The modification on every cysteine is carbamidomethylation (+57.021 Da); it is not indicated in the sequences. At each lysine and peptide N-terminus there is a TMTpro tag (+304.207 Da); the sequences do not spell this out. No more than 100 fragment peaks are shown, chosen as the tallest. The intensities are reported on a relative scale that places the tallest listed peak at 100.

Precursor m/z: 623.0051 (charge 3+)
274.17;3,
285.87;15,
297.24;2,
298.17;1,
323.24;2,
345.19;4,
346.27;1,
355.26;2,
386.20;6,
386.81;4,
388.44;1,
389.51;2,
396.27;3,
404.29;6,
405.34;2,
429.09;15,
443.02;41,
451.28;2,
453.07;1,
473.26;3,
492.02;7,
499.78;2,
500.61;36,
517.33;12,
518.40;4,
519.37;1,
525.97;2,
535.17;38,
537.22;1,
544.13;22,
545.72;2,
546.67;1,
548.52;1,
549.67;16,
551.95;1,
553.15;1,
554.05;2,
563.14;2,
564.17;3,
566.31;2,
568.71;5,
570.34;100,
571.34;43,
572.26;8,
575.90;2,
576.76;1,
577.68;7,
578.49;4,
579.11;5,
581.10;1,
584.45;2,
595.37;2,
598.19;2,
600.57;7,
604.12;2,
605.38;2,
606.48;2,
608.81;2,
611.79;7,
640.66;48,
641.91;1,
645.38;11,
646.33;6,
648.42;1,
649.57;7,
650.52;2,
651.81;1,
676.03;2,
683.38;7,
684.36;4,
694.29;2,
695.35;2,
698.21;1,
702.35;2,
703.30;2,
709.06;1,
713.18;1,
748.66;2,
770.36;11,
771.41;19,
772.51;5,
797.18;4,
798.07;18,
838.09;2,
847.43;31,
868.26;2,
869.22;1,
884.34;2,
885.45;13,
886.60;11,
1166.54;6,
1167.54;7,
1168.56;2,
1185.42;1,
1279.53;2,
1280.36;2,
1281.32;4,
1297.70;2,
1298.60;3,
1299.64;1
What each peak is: y2 = 274.17, y5++ = 285.87, y3 = 345.19, b1 = 404.29, b1 iso1 = 405.34, y8++ = 443.02, y4 = 473.26, b7-H3PO4++ = 500.61, b2 = 517.33, b2 iso1 = 518.40, b8-H3PO4++ = 544.13, b7++ = 549.67, y5 = 570.34, y5 iso1 = 571.34, b9-H3PO4++ = 600.57, y11++ = 611.79, b9-H2O++ = 640.66, b3 = 645.38, b3 iso1 = 646.33, y7 = 770.36, b5-H3PO4 = 771.41, b5-H3PO4 iso1 = 772.51, b13-H3PO4++ = 798.07, b13++ = 847.43, y8 = 885.45, b8-H2O = 1166.54, b8-NH3 = 1167.54, b8-NH3 iso1 = 1168.56, b9 = 1297.70
ID: VIQGS[Phospho]LDSLPQAVR, 99%
Modifications: phosphorylation on S5; Theoretical neutral mass: 1865.9937 Da; Backbone bonds with an ion: 10 of 13; Protein: Phosphoenolpyruvate carboxykinase, cytosolic [GTP] (Pck1, Q9Z2V4); Residues: 15-28; Species: Mus musculus; Termini: one end was not made by the enzyme; Residues the ladder does not order: G4-L6, S8-L9

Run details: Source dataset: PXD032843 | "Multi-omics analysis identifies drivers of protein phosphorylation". Taxon: Mus musculus. The study asks which genetic factors drive protein phosphorylation across genetically diverse mice. Heart, kidney and liver from one male and one female mouse of each of 58 Collaborative Cross strains were profiled for proteins, phosphopeptides and transcripts. Phosphorylation QTL were mapped and mediation analysis identified kinases and other regulators. Each run is a TMT multiplex of many mice. Urea lysis, reduction/alkylation, Lys-C/trypsin digestion, TMT16plex (heart, kidney) or TMT11plex (liver) labelling with pooled reference channel, Fe-NTA phosphopeptide enrichment; nanoLC on Orbitrap Eclipse/Lumos, SPS-MS3, FAIMS. Digestion protease: Lys-C. Fragmentation | CID. Fragments were measured at unit resolution, so match them within 0.5 m/z.